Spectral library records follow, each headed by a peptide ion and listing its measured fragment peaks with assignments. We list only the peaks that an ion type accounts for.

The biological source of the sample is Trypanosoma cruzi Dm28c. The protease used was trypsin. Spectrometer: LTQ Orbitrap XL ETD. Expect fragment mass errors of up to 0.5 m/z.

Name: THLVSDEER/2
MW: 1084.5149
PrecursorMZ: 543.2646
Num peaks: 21
175.1 3 y1
221.0 4 b2-H2O
239.1 47 b2
304.1 15 y2
334.2 7 b3-H2O
352.2 53 b3
353.2 7 b3 iso1
433.2 14 y3
434.3 3 y3 iso1
451.3 14 b4
492.8 25 y8(2+)
635.3 45 y5
636.2 12 y5 iso1
653.4 6 b6
654.3 3 b6 iso1
734.3 75 y6
735.3 22 y6 iso1
782.3 9 b7
783.3 2 b7 iso1
847.4 100 y7
848.4 36 y7 iso1
How sure: very strong, 99%

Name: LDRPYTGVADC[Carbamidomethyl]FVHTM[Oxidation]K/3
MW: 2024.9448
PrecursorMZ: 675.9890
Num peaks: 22
395.2 36 y3
451.7 42 b8(2+)
514.2 37 y4-H2O
532.3 77 y4
533.3 31 y4 iso1
562.7 28 y9(2+)
600.2 100 y15(3+)
612.3 28 y10(2+)
625.0 38 b11(2+)
631.4 72 y5
698.4 29 b12(2+)
778.3 57 y6
803.4 80 b7
804.6 41 b7 iso1
816.6 94 b14(2+)
867.1 50 b15(2+)
902.5 99 b8
903.5 46 b8 iso1
938.5 32 y7
973.5 34 b9
1088.6 47 b10
1089.5 33 b10 iso1
How sure: very strong, 99%

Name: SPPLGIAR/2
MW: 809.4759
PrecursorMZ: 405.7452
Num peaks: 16
157.0 20 a2 or y1-H2O
185.0 21 b2
246.2 3 y2
264.1 4 b3-H2O
282.2 3 b3
313.8 45 y6(2+)
359.3 4 y3
362.4 26 y7(2+)
377.2 4 b4-H2O
416.2 24 y4
417.3 4 y4 iso1
529.3 10 y5
530.3 3 y5 iso1
565.3 2 b6
626.4 100 y6
627.4 27 y6 iso1
How sure: very strong, 99%

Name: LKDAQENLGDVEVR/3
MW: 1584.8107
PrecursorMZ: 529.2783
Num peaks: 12
403.3 39 y3
451.3 17 y8(2+)
456.7 54 b8(2+)
485.3 52 b9(2+)
502.4 57 y4
503.4 26 y4 iso1
615.4 19 y11(2+)
617.4 41 y5
674.4 100 y6
675.4 46 y6 iso1
685.5 31 b6
799.5 18 b7
How sure: very strong, 99%